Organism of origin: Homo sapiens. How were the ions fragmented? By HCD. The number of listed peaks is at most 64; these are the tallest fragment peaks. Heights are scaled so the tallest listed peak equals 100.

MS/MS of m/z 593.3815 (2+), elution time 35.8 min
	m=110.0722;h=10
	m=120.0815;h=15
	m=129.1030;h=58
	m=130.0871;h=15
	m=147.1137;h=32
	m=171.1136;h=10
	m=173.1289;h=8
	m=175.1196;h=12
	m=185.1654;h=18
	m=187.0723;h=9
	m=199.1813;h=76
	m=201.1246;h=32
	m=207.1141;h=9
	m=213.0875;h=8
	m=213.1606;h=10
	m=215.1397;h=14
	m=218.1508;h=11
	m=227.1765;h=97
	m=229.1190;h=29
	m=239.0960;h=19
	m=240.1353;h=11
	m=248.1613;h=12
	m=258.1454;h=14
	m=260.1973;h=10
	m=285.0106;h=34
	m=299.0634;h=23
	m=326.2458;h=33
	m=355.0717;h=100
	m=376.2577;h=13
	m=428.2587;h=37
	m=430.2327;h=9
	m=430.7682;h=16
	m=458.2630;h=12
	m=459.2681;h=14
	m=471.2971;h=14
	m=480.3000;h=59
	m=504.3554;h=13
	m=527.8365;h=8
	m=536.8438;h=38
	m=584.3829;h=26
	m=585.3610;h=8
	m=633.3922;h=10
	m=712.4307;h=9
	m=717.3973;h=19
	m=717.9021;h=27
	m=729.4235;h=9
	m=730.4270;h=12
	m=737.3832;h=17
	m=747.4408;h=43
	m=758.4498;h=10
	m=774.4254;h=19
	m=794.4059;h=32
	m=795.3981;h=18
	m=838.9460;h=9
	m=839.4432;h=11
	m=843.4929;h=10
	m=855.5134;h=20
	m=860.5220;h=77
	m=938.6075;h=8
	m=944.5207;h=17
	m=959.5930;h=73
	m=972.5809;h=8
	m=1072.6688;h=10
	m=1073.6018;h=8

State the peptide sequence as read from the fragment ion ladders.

Since the precursor at m/z 593.3815 has charge 2+, its neutral mass is 1184.748 Da.

With water plus a proton (19.018) as the starting point, the y ladder from the C-terminus reads:
y1 147.1137: +128.0959 = K
y2 248.1613: +101.0476 = T
y3 376.2577: +128.0964 = K
y4 504.3554: +128.0977 = K
y5 633.3922: +129.0368 = E
y6 747.4408: +114.0486 = N
y7 860.5220: +113.0812 = L/I
y8 959.5930: +99.0710 = V
y9 1072.6688: +113.0758 = L/I
Intact peptide (MH+) less the final y ion: 113.09 = L/I

b series, read from the N-terminus, starting from a proton (1.007):
b2 227.1765: +226.1692 = tentatively L/I + L/I
b3 326.2458: +99.0693 = V
b? 938.6075: +612.3617 = an unresolved gap
What is left from the last b ion to MH+ less water: 229.14 = a gap that may be K + T (this step gives no order)

Peptide matched to the spectrum: ILVLNEKKTK, computed mass 1184.749 Da. The ladders do not distinguish L from I.

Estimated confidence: high
Peak identities: y1-H2O (129.1030) | y1-NH3 (130.0871) | y1 (147.1137) | internal LV-CO (185.1654) | a2 (199.1813) | internal LV (213.1606) | b2 (227.1765) | internal EK-H2O (240.1353) | y2 (248.1613) | internal EK (258.1454) | b3 (326.2458) | y3 (376.2577) | y7 2+ (430.7682) | y8-H2O 2+ (471.2971) | y8 2+ (480.3000) | y4 (504.3554) | y9-H2O 2+ (527.8365) | y9 2+ (536.8438) | p-H2O 2+ (584.3829) | y5 (633.3922) | y6-H2O (729.4235) | y6 (747.4408) | y7-NH3 (843.4929) | y7 (860.5220) | b8 (938.6075) | y8 (959.5930) | y9 (1072.6688)